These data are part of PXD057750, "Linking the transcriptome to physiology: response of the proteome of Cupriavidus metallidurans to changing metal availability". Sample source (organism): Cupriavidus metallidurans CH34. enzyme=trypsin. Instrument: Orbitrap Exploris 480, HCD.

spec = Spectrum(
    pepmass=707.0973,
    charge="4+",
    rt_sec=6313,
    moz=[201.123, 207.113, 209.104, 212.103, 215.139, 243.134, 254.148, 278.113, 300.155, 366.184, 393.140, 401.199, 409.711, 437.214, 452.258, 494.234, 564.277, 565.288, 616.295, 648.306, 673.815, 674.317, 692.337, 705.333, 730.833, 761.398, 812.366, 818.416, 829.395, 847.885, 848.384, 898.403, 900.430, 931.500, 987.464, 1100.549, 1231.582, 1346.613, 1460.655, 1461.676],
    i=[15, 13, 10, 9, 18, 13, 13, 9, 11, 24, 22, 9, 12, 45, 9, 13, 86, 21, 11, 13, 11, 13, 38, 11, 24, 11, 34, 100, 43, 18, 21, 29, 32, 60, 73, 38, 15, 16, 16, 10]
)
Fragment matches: 564.277 = y(4), 692.337 = y(5) +Q, 829.395 = y(6) +H, 900.430 = y(7) +A, 987.464 = y(8) +S, 494.234 = y(8)++, 1100.549 = y(9) +L, 1231.582 = y(10) +M, 616.295 = y(10)++, 1346.613 = y(11) +D, 673.815 = y(11)++, 1460.655 = y(12) +N, 730.833 = y(12)++, 812.366 = y(13)++ +Y, 847.885 = y(14)++ +A, 898.403 = y(15)++ +T, 437.214 = b(4), 648.306 = b(6) +PN, 761.398 = b(7) +L, 818.416 = b(8) +G, 409.711 = b(8)++, 931.500 = b(9) +I, 674.317 = y(5)-H2O, 401.199 = b(8)-NH3++, 201.123 = a(2), 209.104 = int(HA), 212.103 = int(PN), 278.113 = int(YN), 393.140 = int(YND), 848.384 = y(14)++ iso1
Assignment: VEHAPNLGIVTAYNDMLSAHQPYER (0.99)
PTMs: none; Calculated mass: 2824.3603 Da; Precursor mass error: -0.1 ppm; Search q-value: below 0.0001; Source protein: Phosphogluconate dehydratase (edd, Q1LPJ5); Location: 66-90; Taxon: Cupriavidus metallidurans; Observed mass: 2824.360 Da; Order not shown by the fragments: V1-A4, P5-N6, P22-R25